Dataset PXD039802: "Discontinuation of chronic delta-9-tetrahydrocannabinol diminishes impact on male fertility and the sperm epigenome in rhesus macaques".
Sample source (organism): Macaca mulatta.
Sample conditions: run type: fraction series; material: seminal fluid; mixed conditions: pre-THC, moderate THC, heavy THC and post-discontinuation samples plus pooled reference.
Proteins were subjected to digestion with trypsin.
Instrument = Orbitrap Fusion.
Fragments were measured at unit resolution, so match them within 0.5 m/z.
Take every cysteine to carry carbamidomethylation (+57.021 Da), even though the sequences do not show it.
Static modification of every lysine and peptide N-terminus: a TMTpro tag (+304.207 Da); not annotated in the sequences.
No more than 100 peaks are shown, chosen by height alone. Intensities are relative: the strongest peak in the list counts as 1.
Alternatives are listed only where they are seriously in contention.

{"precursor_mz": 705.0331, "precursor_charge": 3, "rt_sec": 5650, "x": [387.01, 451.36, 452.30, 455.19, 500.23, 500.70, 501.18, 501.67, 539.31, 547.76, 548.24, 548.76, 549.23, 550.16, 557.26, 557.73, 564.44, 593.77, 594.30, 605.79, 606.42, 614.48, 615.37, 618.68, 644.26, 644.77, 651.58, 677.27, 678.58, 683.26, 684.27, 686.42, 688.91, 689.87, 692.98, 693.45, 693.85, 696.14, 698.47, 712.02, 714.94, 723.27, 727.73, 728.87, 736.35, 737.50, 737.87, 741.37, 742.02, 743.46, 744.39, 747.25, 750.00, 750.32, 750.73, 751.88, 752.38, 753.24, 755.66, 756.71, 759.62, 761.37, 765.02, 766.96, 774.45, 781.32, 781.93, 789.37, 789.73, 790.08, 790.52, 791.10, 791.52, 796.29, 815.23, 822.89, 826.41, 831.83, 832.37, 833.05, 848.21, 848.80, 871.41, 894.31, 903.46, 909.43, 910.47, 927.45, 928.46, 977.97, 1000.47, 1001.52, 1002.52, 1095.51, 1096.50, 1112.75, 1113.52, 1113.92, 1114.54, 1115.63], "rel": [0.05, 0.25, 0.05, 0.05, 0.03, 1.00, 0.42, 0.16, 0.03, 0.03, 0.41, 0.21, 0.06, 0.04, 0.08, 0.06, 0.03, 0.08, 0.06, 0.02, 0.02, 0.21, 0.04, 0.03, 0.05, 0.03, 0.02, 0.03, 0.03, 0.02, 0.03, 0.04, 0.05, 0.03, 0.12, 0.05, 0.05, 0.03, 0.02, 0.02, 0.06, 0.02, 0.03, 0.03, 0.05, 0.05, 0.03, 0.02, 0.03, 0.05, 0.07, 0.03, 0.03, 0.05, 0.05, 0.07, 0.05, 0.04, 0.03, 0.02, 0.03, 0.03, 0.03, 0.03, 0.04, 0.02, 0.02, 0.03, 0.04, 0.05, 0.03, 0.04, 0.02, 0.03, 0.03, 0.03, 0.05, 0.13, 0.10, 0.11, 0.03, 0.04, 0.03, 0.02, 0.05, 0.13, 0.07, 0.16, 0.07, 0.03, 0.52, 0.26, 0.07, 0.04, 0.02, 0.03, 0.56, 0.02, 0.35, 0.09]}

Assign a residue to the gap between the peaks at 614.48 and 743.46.
The gap is 128.98, which matches glutamate (E), residue mass 129.04.

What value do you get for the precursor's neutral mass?
Taking the proton mass 1.00728 off the m/z and then multiplying by 3 gives 2112.077 Da.

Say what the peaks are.
500.70 y5 2+
1113.52 b6
1000.47 y5
548.24 b6-H2O 2+
1001.52 y5 isotope
451.36 y1
614.48 y2
927.45 b5
909.43 b5-H2O
831.83 b10 2+
593.77 y6 2+
928.46 b5 isotope
910.47 b5-H2O isotope
743.46 y3
826.41 b4
903.46 y4
615.37 y2 isotope
539.31 b2

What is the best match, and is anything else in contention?
YAWTTWPCEYK [99%]

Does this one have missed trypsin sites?
No, none.

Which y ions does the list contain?
y1, y2, y3, y4, y5 and y6.

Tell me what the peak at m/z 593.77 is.
m/z 593.77 is due to y6 2+, that is, the last 6 residues (WPCEYK), charge 2+.